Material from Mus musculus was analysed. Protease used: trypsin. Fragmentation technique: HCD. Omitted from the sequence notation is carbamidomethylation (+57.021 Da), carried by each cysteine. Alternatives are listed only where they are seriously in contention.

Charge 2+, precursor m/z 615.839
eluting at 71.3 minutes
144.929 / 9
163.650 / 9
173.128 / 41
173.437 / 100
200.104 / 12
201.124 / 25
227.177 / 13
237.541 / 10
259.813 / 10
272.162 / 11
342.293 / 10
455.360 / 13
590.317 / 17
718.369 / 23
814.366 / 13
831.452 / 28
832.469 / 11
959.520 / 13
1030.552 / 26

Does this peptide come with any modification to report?
Nope.

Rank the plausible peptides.
SLAQLQDSQLK 0.99

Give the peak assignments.
  173.13 a2
  831.45 y7
  1030.55 y9
  201.12 b2
  718.37 y6
  590.32 y5
  959.52 y8
  200.10 AQ internal
  272.16 b3

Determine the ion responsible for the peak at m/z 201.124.
At m/z 201.124 the ion is b2, which denotes the first 2 residues (SL), charge 1+.